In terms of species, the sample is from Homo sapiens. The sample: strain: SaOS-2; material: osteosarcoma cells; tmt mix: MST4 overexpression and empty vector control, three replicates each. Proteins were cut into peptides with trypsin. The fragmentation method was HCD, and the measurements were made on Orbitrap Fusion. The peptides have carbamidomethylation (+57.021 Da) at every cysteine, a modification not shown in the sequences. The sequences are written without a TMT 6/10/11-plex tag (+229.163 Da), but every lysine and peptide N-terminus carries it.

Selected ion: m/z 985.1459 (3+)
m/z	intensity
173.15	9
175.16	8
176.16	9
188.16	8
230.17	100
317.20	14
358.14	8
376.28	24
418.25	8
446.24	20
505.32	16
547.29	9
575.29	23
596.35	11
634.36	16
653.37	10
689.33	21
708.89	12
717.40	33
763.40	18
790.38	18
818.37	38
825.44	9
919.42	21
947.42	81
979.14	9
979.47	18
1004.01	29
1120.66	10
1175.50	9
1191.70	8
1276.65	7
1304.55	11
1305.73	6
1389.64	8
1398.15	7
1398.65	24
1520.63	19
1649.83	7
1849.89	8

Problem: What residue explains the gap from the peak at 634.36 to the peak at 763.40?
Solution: The spacing of 129.04 matches glutamate (E), whose residue mass is 129.04.

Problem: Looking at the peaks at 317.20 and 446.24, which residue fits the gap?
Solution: That is a gap of 129.04, so it matches glutamate (E) (residue mass 129.04).

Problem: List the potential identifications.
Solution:
- SEENEEPMETDQNAKEEEK (0.99)

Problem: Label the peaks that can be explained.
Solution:
376.28  y_1+
505.32  y_2+
634.36  y_3+
763.40  y_4+
1120.66  y_5+
1191.70  y_6+
596.35  y_6++
1305.73  y_7+
653.37  y_7++
717.40  y_8++
825.44  y_10++
1004.01  y_13++
317.20  b_1+
446.24  b_2+
575.29  b_3+
689.33  b_4+
818.37  b_5+
947.42  b_6+
1175.50  b_8+
1304.55  b_9+
1520.63  b_11+
708.89  y_8-NH3++
418.25  a_2+
547.29  a_3+
790.38  a_5+
919.42  a_6+
979.14  p-H2O+++
979.47  p-NH3+++
358.14  EPM internal
230.17  whole tag

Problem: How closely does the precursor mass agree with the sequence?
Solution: Calc. m/z 985.1444, error +1.5 ppm.

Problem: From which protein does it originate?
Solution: Heat shock 70 kDa protein 4 (HSPA4, P34932), residues 503 to 521.

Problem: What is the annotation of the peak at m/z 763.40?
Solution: The peak at m/z 763.40 is y_4+: the last 4 residues (EEEK), charge 1+.

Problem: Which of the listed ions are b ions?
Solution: b1, b2, b3, b4, b5, b6, b8, b9 and b11.